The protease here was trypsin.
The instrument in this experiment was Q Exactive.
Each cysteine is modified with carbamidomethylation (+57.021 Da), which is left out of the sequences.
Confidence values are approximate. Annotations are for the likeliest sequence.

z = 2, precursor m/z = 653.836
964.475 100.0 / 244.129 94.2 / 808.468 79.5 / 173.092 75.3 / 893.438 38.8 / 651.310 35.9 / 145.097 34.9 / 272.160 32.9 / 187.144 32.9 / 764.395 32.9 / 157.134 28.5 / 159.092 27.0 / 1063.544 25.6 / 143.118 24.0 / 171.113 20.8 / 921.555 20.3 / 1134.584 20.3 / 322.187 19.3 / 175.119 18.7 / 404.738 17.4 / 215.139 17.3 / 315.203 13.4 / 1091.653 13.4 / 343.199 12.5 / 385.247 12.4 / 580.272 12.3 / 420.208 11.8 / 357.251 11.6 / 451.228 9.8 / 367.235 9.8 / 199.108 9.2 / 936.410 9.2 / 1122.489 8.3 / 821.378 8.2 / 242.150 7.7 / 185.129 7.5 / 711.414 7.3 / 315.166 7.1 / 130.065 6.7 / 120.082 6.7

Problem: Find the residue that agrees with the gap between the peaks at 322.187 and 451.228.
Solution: Gap: 129.041 | Match: glutamate (E) | Residue mass: 129.043

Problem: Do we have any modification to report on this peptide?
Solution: The answer is no.

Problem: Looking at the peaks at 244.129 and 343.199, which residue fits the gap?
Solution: Observed 99.070, residue mass 99.068, matched to valine (V).

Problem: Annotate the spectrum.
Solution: 120.082 (imm(F)), 143.118 (internal-AV-CO), 145.097 (a2), 157.134 (internal-IA-CO), 171.113 (internal-AV), 173.092 (b2), 175.119 (y1), 185.129 (internal-IA), 242.150 (internal-AAV), 244.129 (b3), 315.203 (a4), 322.187 (y2), 343.199 (b4), 451.228 (y3), 580.272 (y4), 651.310 (y5), 764.395 (y6), 893.438 (y7), 964.475 (y8), 1063.544 (y9), 1134.584 (y10)

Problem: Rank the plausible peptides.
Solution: TAAVAEIAEEFR
Est. probability: 99%